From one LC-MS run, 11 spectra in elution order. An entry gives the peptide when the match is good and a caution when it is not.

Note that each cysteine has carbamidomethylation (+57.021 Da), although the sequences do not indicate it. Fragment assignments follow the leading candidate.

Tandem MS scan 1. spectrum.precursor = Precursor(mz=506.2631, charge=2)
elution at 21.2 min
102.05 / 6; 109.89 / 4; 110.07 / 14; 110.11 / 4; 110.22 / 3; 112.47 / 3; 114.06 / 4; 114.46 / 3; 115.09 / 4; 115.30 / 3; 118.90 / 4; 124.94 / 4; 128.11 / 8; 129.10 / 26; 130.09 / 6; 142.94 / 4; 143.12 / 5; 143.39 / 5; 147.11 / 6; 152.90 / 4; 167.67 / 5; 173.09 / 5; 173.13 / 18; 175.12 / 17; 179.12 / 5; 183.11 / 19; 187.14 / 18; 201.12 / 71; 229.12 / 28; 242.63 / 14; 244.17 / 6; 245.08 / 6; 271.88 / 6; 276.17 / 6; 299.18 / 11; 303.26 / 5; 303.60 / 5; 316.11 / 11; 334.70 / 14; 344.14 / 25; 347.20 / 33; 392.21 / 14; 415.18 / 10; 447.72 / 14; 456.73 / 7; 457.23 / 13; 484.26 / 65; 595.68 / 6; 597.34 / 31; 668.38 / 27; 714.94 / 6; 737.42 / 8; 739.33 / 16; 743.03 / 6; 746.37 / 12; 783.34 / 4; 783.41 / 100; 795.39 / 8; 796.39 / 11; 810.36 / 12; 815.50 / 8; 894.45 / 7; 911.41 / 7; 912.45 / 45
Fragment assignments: none
Interpretation: unidentified

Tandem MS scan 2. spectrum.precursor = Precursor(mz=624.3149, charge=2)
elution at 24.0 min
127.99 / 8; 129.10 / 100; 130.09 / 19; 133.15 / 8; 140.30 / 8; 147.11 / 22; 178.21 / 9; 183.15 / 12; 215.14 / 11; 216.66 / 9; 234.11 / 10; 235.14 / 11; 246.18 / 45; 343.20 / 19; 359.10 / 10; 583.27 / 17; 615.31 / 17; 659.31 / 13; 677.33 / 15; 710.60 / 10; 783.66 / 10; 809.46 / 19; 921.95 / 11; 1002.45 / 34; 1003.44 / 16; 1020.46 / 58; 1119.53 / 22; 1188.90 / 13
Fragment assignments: 147.11: y1 +K; 246.18: y2 +V; 677.33: y6; 1020.46: y9 +DVE; 1119.53: y10 +V; 343.20: b3 +KVD; 1002.45: b9; 129.10: y1-H2O; 130.09: y1-NH3; 659.31: y6-H2O; 1003.44: y9-NH3; 615.31: p-H2O^2+
Interpretation: KVDVEGW(ox)GDVK - medium, 70%

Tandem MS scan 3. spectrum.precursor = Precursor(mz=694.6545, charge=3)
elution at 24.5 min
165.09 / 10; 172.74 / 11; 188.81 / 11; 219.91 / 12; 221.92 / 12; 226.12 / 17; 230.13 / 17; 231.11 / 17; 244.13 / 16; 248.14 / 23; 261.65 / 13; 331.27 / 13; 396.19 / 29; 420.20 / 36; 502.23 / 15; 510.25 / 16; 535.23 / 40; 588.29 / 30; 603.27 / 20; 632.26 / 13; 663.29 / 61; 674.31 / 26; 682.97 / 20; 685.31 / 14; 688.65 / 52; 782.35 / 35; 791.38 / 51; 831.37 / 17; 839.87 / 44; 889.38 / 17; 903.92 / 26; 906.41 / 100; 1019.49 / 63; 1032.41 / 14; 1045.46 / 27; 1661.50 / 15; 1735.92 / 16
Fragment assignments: 420.20: y3 +ACR(me); 535.23: y4 +D; 663.29: y5 +Q; 791.38: y6 +K; 396.19: y6^2+; 906.41: y7 +D; 1019.49: y8 +I; 510.25: y8^2+; 588.29: y10^2+ +GV; 674.31: y12^2+ +GD; 782.35: y14^2+ +TD; 839.87: y15^2+ +D; 903.92: y16^2+ +K; 502.23: b4-NH3; 603.27: b5-NH3; 1045.46: b10-H2O; 248.14: a2; 688.65: p-H2O^3+; 244.13: KD internal
Interpretation: QFKDTDGDGVIDKQDACR(me) - medium, 75%; else QFKDTDGDGVIDKQD(me)ACR - very low, 10%

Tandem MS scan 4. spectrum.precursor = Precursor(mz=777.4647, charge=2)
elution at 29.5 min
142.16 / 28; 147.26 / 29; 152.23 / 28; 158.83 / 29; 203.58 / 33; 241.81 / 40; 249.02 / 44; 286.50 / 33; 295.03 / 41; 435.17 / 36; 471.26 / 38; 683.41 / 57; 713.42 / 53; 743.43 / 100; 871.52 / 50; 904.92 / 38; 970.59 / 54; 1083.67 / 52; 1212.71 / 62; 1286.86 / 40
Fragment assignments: 743.43: y7; 871.52: y8 +K; 970.59: y9 +V; 1083.67: y10 +L; 1212.71: y11 +E; 713.42: y13^2+ +NV; 471.26: b4; 683.41: b6 +LV
Interpretation: KNVELVKPSGLELK - fairly high, 90%

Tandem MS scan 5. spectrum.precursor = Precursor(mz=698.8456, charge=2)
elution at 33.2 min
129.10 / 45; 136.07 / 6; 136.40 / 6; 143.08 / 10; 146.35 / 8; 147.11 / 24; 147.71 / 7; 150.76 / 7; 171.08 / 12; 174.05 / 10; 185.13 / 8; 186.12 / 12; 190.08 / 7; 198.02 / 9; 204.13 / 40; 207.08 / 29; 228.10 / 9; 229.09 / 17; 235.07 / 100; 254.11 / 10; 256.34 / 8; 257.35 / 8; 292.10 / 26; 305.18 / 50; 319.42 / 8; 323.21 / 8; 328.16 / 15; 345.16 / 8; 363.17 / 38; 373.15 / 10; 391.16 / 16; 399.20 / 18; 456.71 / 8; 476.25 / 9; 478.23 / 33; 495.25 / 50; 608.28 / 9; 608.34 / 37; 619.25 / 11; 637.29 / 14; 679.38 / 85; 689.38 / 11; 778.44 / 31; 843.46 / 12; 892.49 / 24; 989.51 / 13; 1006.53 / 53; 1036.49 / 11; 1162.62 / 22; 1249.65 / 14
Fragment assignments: 147.11: y1 +K; 204.13: y2 +G; 305.18: y3 +T; 495.25: y4 +W(kyn); 608.34: y5 +L; 679.38: y6 +A; 778.44: y7 +V; 892.49: y8 +N; 1006.53: y9 +N; 1162.62: y11 +GV; 1249.65: y12 +S; 235.07: b2 +M(ox)S; 292.10: b3 +G; 391.16: b4 +V; 619.25: b6 +NN; 129.10: y1-H2O; 186.12: y2-H2O; 478.23: y4-NH3; 989.51: y9-NH3; 171.08: b2-CH4SO; 228.10: b3-CH4SO; 373.15: b4-H2O; 207.08: a2; 363.17: a4; 185.13: AL internal; 229.09: NN internal; 328.16: VNN internal; 399.20: NNVA internal; 476.25: ALW(kyn)T internal
Interpretation: M(ox)SGVNNVALW(kyn)TGK - fairly high, 90%

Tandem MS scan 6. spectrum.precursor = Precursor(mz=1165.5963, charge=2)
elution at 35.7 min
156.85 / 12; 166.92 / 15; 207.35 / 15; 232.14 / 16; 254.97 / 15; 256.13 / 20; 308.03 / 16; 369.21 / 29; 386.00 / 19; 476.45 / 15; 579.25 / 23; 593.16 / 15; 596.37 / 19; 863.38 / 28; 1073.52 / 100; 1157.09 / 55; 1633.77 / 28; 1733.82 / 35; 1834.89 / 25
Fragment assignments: 232.14: y2 +GR; 579.25: y5 +MSE; 863.38: y7 +HF; 1073.52: y9 +PI; 1733.82: y16; 596.37: b6; 256.13: PGT internal; 369.21: PGTL internal
Interpretation: KPGTLVTSNTSGIPIHFMSEGR picked at isotope +1 - low, 60%

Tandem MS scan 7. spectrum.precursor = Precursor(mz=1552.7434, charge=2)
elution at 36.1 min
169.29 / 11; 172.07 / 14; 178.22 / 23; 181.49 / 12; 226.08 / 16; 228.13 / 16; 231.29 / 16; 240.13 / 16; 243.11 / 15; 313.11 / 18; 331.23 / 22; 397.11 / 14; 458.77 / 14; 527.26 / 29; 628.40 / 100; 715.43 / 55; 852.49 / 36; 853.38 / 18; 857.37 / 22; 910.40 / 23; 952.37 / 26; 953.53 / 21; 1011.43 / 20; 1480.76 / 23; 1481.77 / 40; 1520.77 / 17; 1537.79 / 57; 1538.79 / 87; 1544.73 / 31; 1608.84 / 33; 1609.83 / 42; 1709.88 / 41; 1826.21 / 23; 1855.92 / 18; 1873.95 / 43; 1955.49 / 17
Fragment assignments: 331.23: y3 +LAK; 628.40: y6 +PSI; 715.43: y7 +S; 852.49: y8 +H; 953.53: y9 +T; 1480.76: y14; 1537.79: y15 +G; 1608.84: y16 +A; 1709.88: y17 +T; 172.07: b2 +GN; 527.26: b5 +LNQ; 857.37: b8 +SNE; 1520.77: y15-NH3; 1855.92: y18-NH3; 228.13: NL internal; 243.11: NQ internal; 1481.77: y14 13C; 1538.79: y15 13C; 1609.83: y16 13C
Interpretation: GNLNQSNEEVFYTAGPNTNTTHSPSILAK - fairly high, 90%

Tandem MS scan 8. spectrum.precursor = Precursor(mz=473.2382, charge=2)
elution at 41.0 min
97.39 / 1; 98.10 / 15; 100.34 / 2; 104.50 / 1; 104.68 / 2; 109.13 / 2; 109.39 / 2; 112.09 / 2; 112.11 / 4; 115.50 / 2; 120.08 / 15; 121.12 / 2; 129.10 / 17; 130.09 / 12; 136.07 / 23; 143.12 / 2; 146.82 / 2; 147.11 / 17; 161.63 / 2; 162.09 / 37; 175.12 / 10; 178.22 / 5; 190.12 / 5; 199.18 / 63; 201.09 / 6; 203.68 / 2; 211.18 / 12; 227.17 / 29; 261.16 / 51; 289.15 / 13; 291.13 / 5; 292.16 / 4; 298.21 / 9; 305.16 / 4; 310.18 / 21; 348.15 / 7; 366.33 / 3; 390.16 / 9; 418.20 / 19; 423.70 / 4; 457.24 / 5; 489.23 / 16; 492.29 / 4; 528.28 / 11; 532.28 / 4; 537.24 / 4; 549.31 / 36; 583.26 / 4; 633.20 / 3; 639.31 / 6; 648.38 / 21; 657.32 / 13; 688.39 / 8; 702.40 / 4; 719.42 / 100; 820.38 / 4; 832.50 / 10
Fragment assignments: 147.11: y1 +K; 310.18: y2 +Y; 457.24: y3 +F; 528.28: y4 +A; 657.32: y5 +E; 820.38: y6 +Y; 289.15: b2 +(+26)-VY; 418.20: b3 +E; 489.23: b4 +A; 129.10: y1-H2O; 130.09: y1-NH3; 292.16: y2-H2O; 639.31: y5-H2O; 98.10: a1; 261.16: a2; 348.15: EAF internal; 120.08: imm(F); 136.07: imm(Y)
Interpretation: (+26)-VYEAFYK - fairly high, 90%

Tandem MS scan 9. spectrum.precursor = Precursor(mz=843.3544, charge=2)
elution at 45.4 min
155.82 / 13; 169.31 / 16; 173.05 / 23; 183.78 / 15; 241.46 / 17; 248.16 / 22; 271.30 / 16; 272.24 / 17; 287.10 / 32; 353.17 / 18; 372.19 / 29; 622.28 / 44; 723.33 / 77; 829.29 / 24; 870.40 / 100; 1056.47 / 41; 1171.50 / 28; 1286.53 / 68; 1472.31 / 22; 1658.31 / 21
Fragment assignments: 248.16: y2 +TK; 622.28: y6; 723.33: y7 +T; 870.40: y8 +F; 1056.47: y9 +W; 1171.50: y10 +D; 1286.53: y11 +D; 173.05: b2 +GD; 287.10: b3 +N
Interpretation: GDNIDDWFTGD(-h2o)GYTK - medium, 80%

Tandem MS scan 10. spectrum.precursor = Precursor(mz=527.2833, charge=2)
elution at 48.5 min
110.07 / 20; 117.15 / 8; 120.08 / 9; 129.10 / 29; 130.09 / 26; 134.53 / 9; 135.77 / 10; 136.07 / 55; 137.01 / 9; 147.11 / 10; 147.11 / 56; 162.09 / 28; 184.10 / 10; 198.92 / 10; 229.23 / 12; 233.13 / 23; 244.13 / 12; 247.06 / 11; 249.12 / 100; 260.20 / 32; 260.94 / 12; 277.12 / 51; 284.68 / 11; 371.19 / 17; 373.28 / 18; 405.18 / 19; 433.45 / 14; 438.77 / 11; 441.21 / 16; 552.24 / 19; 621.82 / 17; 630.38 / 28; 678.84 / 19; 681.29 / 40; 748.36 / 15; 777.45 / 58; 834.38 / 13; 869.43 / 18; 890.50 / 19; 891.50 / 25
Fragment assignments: 147.11: y1 +K; 260.20: y2 +I; 373.28: y3 +L; 630.38: y5 +QE; 777.45: y6 +F; 277.12: b2 +(+26)-YS; 552.24: b4 +FQ; 681.29: b5 +E; 129.10: y1-H2O; 130.09: y1-NH3; 162.09: a1; 249.12: a2; 371.19: QEL internal; 405.18: FQE internal; 120.08: imm(F); 136.07: imm(Y)
Interpretation: (+26)-YSFQELIK - low, 55%

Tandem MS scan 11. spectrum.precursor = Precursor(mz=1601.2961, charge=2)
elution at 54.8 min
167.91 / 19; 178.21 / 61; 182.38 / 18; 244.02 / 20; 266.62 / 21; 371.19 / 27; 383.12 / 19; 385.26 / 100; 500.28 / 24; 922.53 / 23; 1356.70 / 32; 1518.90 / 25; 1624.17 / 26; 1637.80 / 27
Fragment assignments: 385.26: y3 +PLR; 500.28: y4 +D; 1356.70: y13; 371.19: b3 +IEQ
Interpretation: IEQIYTGCLAQGAYYITSNGEAAIIDPLR picked at isotope +1 - low, 60%

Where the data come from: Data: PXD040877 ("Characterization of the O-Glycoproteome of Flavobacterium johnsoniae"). In terms of species, the sample is from Flavobacterium johnsoniae UW101. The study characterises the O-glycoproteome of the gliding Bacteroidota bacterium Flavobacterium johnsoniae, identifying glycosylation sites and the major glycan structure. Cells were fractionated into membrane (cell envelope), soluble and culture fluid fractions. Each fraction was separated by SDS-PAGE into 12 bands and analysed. Conditions of this sample: strain: UW101; extract: SDS-PAGE gel bands, trypsin digest. Proteolysis: trypsin. Data were collected on Orbitrap Fusion Lumos.